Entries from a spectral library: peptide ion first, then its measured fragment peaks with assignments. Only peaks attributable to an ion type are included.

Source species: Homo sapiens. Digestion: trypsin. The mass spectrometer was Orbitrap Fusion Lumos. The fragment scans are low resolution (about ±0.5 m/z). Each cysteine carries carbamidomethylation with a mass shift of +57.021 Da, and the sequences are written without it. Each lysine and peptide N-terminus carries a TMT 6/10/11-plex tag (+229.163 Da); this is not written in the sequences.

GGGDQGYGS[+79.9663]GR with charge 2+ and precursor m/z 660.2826
232.17=4 y2
358.22=3 y4-H3PO4
516.27=100 b4
578.35=4 y6-H3PO4
644.36=6 b5
651.47=9 p-H2O 2+
676.31=4 y6
701.37=8 b6
706.43=56 y7-H3PO4
707.60=2 y7-H3PO4 isotope
786.36=3 y7-H2O
787.36=8 y7-NH3
836.45=3 a7
864.43=14 b7
921.46=3 b8
935.43=2 y10-H3PO4
990.52=10 b9-H3PO4
1047.43=5 b10-H3PO4
Certainty: 99%

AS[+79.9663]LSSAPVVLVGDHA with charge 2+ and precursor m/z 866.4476
301.57=11 b1
370.33=13 b2-H3PO4
399.53=22 y4
468.14=12 b2
483.38=18 b3-H3PO4
498.41=28 y5
570.38=11 b4-H3PO4
611.50=21 y6
773.12=28 b14-H3PO4 2+
808.40=100 b6-H2O
906.60=31 y9
977.46=14 y10
1023.73=19 b9-H3PO4
1408.02=29 b13-H3PO4
Certainty: 98%

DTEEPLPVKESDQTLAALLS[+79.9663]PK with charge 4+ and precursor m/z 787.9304
328.22=5 y4-H3PO4 2+
376.33=11 y1
473.34=100 y2
474.41=16 y2 isotope
542.35=8 y3-H3PO4
640.37=43 y3
641.40=15 y3 isotope
655.56=24 y4-H3PO4
734.74=19 b9 2+
753.44=28 y4
839.64=4 y6-H3PO4
866.46=6 y5
899.98=5 b12 2+
914.48=14 b6
915.55=6 b6 isotope
964.41=11 b13 2+
1005.77=9 b14-H2O 2+
1014.81=16 b14 2+
1106.99=19 b16 2+
1142.52=53 b17 2+
1198.76=13 b18 2+
Certainty: 99%

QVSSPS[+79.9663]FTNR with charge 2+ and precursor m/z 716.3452
330.22=29 a1
358.26=99 b1
390.26=11 y3
429.35=20 a2
457.33=65 b2
537.29=26 y4
544.40=47 b3
603.39=12 a4
613.38=27 b4-H2O
631.45=100 b4
703.38=61 y6-H3PO4
707.48=63 p-H2O 2+
790.44=24 y7-H3PO4
797.49=24 b6-H3PO4
801.41=9 y6
877.44=97 y8-H3PO4
944.62=29 b7-H3PO4
976.50=92 y9-H3PO4
1045.60=12 b8-H3PO4
1159.66=22 b9-H3PO4
Certainty: 95%